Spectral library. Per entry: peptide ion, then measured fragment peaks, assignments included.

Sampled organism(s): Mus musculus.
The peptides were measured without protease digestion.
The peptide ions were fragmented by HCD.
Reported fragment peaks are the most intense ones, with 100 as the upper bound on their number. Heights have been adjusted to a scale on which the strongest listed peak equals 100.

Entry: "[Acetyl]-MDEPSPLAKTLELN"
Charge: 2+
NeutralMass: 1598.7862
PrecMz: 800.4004
msms:
  - [104.05, 5, "M immonium"]
  - [116.07, 5]
  - [120.08, 21]
  - [123.12, 5]
  - [126.02, 18]
  - [129.10, 23]
  - [130.05, 7]
  - [132.10, 5]
  - [133.06, 30, "y1"]
  - [136.08, 12]
  - [143.12, 5]
  - [145.06, 9]
  - [155.08, 5]
  - [157.10, 9]
  - [159.09, 5]
  - [162.02, 6]
  - [169.13, 4]
  - [173.13, 4]
  - [174.06, 23, "b1"]
  - [177.03, 5]
  - [179.05, 24]
  - [183.15, 11]
  - [184.07, 100]
  - [184.17, 21]
  - [185.06, 4]
  - [185.09, 15]
  - [189.12, 7]
  - [197.13, 6]
  - [200.14, 4]
  - [201.12, 8]
  - [211.14, 6]
  - [215.14, 16]
  - [217.08, 6]
  - [225.12, 6]
  - [226.12, 6]
  - [227.10, 4]
  - [228.13, 5, "y2-H2O"]
  - [229.12, 10, "y2-NH3"]
  - [233.06, 6]
  - [233.15, 8]
  - [240.13, 4]
  - [242.15, 4]
  - [243.13, 11]
  - [243.17, 15]
  - [245.08, 41]
  - [245.10, 6]
  - [246.15, 16, "y2"]
  - [251.07, 7]
  - [251.10, 6]
  - [254.15, 4]
  - [268.17, 8]
  - [279.10, 7]
  - [282.18, 4]
  - [289.09, 24, "b2"]
  - [300.16, 7]
  - [308.09, 20]
  - [325.16, 4]
  - [326.21, 4]
  - [329.18, 5]
  - [337.25, 8]
  - [339.20, 4]
  - [341.22, 4]
  - [355.26, 6]
  - [367.23, 8]
  - [381.25, 4]
  - [395.23, 7]
  - [410.28, 4]
  - [418.13, 8, "b3"]
  - [421.21, 8]
  - [433.21, 4]
  - [452.29, 4]
  - [454.27, 4]
  - [462.27, 16]
  - [466.27, 4]
  - [474.36, 4]
  - [475.36, 4]
  - [476.37, 16]
  - [480.28, 17]
  - [499.80, 10, "y9 2+"]
  - [594.36, 4]
  - [615.83, 14]
  - [629.64, 5]
  - [717.42, 5, "y6"]
  - [722.09, 5]
  - [753.45, 7]
  - [782.43, 5]
  - [788.45, 4, "y7"]
  - [866.54, 7]
  - [885.42, 7]
  - [906.94, 8]
  - [920.94, 10]
  - [937.54, 7]
  - [983.57, 4]
  - [998.59, 12, "y9"]
  - [999.54, 9]
  - [1029.02, 5]
  - [1050.62, 6]
  - [1182.67, 7, "y11"]
  - [1187.62, 7]
  - [1354.66, 5, "b12"]
Conf.: 0.99